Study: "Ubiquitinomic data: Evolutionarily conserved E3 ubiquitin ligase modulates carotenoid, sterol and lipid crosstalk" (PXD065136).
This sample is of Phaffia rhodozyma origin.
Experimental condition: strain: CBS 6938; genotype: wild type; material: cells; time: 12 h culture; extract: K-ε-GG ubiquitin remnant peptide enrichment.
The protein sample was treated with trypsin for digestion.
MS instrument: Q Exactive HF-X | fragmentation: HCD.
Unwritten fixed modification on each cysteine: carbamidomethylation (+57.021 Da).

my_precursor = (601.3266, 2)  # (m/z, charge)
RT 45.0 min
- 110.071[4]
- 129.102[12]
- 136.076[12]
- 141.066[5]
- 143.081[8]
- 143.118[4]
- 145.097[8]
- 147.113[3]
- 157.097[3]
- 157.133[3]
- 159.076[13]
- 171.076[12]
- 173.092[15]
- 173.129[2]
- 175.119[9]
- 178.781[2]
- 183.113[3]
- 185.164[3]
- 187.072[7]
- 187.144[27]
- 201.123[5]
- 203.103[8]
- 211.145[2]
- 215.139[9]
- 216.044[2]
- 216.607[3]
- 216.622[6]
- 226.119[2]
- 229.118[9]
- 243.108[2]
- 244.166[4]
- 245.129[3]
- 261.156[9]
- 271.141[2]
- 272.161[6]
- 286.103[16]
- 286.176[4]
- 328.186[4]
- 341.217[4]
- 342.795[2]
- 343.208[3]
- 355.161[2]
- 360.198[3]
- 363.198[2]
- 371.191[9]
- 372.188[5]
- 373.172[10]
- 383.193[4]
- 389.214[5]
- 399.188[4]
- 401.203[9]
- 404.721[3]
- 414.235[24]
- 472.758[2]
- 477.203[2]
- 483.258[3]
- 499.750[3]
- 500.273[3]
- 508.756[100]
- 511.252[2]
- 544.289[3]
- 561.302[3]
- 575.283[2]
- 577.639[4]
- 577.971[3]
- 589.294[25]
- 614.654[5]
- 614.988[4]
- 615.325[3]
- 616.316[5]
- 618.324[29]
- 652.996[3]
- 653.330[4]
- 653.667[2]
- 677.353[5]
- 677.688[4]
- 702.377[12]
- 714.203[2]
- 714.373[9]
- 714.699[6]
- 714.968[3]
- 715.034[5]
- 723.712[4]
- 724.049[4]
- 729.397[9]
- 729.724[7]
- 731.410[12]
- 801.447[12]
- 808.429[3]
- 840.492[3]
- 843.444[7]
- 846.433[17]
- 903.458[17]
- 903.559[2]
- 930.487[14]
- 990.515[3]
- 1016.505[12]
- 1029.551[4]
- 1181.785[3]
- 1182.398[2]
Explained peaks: 145.097 [a2+], 173.092 [b2+], 175.119 [y1+], 244.166 [a3+], 272.161 [b3+], 363.198 [y3+], 383.193 [b4-H2O+], 401.203 [b4+], 500.273 [b5+], 589.294 [y5+], 702.377 [y6+], 801.447 [y7+], 930.487 [y8+], 1029.551 [y9+]
What it could be: {"TAVEVIPETSR": "very strong, 99%"}
Mods: none; Theoretical neutral mass: 1200.6350 Da; Matched intensity: 17%; Bonds covered: 7 of 10; Stretches of unproven order: T1-A2, P7-E8, T9-S10